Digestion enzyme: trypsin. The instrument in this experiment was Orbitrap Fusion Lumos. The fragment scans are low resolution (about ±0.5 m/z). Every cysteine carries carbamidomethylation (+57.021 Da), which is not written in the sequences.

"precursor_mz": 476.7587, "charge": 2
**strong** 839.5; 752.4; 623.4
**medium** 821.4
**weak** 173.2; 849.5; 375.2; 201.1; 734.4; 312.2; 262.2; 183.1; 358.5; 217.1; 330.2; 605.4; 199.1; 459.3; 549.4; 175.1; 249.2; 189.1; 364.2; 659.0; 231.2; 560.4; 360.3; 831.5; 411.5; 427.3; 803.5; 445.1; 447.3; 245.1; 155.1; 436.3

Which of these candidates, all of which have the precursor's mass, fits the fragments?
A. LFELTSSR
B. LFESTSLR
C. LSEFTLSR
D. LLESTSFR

Select C (LSEFTLSR).

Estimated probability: 99%
Ions assigned: y1 = 175.1, y2 = 262.2, y3 = 375.2, y5 = 623.4, y6 = 752.4, y7 = 839.5, b2 = 201.1, b3 = 330.2, y5-H2O = 605.4, y6-H2O = 734.4, y7-H2O = 821.4, b2-H2O = 183.1, b3-H2O = 312.2, a2 = 173.2